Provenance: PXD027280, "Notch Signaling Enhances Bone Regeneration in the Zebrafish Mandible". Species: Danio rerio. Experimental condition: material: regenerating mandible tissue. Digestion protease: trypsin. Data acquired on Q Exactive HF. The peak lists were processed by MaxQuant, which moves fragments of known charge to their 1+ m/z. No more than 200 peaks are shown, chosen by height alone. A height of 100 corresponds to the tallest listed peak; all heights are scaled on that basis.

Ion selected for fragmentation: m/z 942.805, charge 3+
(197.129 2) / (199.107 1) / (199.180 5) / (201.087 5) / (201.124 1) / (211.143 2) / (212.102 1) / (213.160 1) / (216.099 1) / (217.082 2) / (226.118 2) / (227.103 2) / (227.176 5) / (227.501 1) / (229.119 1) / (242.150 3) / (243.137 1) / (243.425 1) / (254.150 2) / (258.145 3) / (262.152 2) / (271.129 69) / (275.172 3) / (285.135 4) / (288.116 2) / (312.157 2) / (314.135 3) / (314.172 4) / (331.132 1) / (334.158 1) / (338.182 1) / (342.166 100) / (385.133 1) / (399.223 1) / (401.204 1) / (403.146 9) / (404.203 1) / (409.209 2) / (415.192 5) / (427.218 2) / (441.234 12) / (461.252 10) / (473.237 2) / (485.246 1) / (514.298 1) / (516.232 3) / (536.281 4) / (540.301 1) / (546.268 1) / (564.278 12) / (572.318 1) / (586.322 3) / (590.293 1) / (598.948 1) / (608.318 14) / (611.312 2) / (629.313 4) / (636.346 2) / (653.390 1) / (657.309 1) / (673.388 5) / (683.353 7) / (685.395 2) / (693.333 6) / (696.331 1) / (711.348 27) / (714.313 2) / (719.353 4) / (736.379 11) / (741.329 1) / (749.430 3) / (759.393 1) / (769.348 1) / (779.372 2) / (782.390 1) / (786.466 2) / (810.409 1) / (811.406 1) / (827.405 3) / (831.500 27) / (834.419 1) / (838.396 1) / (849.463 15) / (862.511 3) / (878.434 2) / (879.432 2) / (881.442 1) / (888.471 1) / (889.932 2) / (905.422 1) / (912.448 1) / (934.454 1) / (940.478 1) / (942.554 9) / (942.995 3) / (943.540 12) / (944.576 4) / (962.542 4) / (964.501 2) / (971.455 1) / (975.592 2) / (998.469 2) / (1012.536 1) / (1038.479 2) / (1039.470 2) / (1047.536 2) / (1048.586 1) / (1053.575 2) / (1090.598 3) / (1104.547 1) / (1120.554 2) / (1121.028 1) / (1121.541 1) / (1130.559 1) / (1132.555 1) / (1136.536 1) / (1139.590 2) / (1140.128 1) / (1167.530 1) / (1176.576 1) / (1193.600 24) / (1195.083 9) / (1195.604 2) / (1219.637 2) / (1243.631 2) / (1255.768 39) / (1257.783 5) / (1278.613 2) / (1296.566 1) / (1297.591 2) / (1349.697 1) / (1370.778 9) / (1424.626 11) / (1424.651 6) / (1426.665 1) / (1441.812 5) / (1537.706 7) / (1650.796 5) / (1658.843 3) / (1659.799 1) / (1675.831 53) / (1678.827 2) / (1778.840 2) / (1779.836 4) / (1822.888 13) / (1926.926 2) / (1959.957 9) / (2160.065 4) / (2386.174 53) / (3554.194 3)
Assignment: (ac)-VEAVPESIHFPTEEEQILQFWQK [high]
Modifications: acetylation on the N-terminus
Chemical formula: C131H192N30O40
Monoisotopic mass: 2825.3912 Da
Explained intensity: 59%
From protein: Isoleucine--tRNA ligase, cytoplasmic (iars1, A0A8N7UZX0)
Position in protein: 2-24
Taxon: Danio rerio
Precursor neutral mass: 2825.393 Da
Fragment ions: 342.166 [b3+], 271.129 [b2+], 2386.174 [y19+], 1675.831 [y13+], 711.348 [int. PESIHF], 1193.600 [y19++], 849.463 [y6+], 608.318 [y4+], 1822.888 [y14+], 564.278 [int. PESIH], 441.234 [b4+], 736.379 [y5+], 461.252 [y3+], 1959.957 [y15+], 199.180 [int. IL-CO], 201.087 [int. EA], 227.176 [int. IL], 962.542 [y7+], 285.135 [int. HF], 314.172 [a3+], 2160.065 [y17+], 719.353 [y5-NH3+], 258.145 [y2-NH3+], 314.135 [int. PES], 275.172 [y2+], 242.150 [int. QI], 1090.598 [y8+], 217.082 [int. ES], 1219.637 [y9+], 427.218 [int. PESI], 227.103 [int. PE], 197.129 [int. VP], 201.124 [int. SI], 338.182 [int. SIH], 243.137 [a2+], 1136.536 [y18-NH3++], 199.107 [int. PT]